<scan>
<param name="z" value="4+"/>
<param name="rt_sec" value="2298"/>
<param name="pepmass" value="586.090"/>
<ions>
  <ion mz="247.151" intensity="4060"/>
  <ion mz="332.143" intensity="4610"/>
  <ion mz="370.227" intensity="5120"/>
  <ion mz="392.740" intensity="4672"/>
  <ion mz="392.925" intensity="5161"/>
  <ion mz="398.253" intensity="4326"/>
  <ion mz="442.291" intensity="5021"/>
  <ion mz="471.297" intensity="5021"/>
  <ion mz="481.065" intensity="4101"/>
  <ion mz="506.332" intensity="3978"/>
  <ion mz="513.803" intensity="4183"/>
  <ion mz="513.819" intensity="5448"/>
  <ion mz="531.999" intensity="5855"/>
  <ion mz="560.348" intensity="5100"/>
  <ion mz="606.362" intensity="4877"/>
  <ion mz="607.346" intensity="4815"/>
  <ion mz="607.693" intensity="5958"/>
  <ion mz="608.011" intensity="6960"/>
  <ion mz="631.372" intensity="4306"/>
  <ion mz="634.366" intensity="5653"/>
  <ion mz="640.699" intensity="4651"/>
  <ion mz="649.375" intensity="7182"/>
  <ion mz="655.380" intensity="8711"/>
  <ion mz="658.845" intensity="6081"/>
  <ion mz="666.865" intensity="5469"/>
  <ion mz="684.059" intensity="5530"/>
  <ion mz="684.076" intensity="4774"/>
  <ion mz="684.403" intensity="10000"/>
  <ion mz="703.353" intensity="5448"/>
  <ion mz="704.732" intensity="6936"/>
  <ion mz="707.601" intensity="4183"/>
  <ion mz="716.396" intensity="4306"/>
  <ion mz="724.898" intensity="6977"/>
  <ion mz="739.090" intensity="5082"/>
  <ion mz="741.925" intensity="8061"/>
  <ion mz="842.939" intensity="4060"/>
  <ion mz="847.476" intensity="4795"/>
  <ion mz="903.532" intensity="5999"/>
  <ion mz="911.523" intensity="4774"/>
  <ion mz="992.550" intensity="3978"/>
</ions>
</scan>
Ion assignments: 506.332 = y4, 741.925 = y13(2+), 903.532 = y16(2+), 684.059 = y18(3+), 649.375 = b5, 655.380 = b17(3+), 631.372 = b5-H2O, 724.898 = b12-H2O(2+), 471.297 = internal PFIL
Assignment: KYPFILPHQQVDKGAIKFVL
Estimated probability: 90%
PTMs: none | Chemical formula: C114H177N27O26 | Bond coverage: 6 of 19 | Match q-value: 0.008 | Observed mass: 2340.331 Da

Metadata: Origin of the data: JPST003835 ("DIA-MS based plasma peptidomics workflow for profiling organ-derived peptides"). Taxon: Mus musculus. The sample: material: liver; extract: endogenous peptide extract. Digestion enzyme: none used. Run on timsTOF HT.